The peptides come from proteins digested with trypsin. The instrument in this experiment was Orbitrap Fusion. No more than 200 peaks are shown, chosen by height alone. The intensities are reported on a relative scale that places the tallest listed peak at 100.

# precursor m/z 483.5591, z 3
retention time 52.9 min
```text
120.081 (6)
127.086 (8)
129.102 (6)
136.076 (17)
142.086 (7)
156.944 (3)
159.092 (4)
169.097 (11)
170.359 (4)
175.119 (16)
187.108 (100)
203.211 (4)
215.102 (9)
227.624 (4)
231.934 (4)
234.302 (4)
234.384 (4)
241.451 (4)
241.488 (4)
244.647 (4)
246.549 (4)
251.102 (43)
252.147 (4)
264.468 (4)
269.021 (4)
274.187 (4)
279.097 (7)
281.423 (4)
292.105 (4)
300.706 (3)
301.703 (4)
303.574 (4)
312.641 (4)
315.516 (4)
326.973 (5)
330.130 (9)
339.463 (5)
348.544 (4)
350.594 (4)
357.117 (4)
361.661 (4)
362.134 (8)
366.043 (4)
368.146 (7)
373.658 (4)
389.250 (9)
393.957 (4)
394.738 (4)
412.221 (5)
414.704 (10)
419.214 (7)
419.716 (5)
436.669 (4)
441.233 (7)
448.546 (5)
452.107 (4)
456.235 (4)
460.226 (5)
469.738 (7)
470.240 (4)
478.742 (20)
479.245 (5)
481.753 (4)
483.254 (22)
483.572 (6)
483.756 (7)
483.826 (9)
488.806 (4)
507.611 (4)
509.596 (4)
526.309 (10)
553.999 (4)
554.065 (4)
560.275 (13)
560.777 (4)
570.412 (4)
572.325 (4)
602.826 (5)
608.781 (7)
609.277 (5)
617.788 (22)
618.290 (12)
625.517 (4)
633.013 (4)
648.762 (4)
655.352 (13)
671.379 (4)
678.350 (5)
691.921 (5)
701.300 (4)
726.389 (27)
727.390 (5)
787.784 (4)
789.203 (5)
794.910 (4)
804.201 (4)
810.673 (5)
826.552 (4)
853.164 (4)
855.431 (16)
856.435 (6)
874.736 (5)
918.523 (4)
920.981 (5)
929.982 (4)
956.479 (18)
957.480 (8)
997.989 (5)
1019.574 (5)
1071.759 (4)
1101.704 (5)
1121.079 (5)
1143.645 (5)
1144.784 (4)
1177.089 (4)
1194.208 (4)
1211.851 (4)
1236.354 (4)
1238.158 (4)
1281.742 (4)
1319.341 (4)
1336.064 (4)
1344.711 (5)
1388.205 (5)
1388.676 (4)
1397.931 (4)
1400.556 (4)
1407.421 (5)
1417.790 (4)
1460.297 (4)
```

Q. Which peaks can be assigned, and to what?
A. 187.108 (a_2); 251.102 (int(DY-CO)); 726.389 (y_6); 617.788 (y_10²⁺); 478.742 (y_8²⁺); 956.479 (y_8); 136.076 (immonium Y); 855.431 (y_7); 175.119 (y_1); 560.275 (y_9²⁺); 655.352 (y_5); 618.290 (y_10²⁺+i); 526.309 (y_4); 215.102 (b_2); 330.130 (b_3); 389.250 (y_3); 957.480 (y_8+i); 608.781 (y_10-H2O²⁺); 469.738 (y_8-H2O²⁺); 279.097 (int(DY)); 419.214 (y_7-H2O²⁺); 856.435 (y_7+i); 609.277 (y_10-H2O²⁺+i); 479.245 (y_8²⁺+i); 419.716 (y_7-H2O²⁺+i); 727.390 (y_6+i); 470.240 (y_8-H2O²⁺+i); 560.777 (y_9²⁺+i)

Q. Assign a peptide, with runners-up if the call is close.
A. DVDYTEAEHTIR, 99%

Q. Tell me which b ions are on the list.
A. b2 and b3.

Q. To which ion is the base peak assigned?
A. What appears at m/z 187.108 is a_2, namely the first 2 residues (DV), charge 1+, minus CO.

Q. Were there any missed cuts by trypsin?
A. No missed sites.